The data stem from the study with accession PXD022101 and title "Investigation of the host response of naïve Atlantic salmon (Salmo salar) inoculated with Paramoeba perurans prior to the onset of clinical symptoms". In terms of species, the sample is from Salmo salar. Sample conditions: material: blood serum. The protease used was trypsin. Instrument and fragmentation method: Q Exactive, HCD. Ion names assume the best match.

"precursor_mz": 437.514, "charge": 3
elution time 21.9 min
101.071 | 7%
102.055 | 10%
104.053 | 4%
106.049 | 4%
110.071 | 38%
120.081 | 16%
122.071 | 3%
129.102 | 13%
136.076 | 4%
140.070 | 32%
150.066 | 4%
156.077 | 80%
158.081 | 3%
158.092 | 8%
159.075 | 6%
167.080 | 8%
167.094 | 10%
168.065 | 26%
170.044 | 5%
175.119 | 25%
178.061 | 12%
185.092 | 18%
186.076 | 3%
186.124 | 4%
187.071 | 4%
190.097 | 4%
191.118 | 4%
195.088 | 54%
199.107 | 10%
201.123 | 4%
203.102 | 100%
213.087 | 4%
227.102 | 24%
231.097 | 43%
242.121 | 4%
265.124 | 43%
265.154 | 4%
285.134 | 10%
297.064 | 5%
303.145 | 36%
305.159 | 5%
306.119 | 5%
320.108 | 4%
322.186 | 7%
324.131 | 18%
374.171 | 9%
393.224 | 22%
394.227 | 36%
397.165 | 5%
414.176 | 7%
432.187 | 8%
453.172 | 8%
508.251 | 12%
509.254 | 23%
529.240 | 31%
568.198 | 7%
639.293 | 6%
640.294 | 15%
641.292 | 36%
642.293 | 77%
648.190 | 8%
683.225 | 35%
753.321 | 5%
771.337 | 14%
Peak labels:
- 156.08: y1 +H
- 303.15: y2 +F
- 432.19: y3 +E
- 529.24: y4 +P
- 265.12: y4^2
- 195.09: b2 +GH
- 324.13: b3 +E
- 453.17: b4 +E
- 568.20: b5 +D
- 683.23: b6 +D
- 285.13: y2-H2O
- 414.18: y3-H2O
- 306.12: b3-H2O
- 167.09: a2
- 374.17: PEF internal
- 102.06: immonium E
- 110.07: immonium H
- 120.08: immonium F
Rank 1: GHEEDDVPEFH (prob. 99%)
Share of listed intensity explained: 39%
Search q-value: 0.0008
Source protein: Fibrinogen alpha chain (LOC106578169, A0A1S3N9Y0)
Protein's organism: Salmo salar
Cleavage: one end was not made by the enzyme
Order taken from the database: G1-H2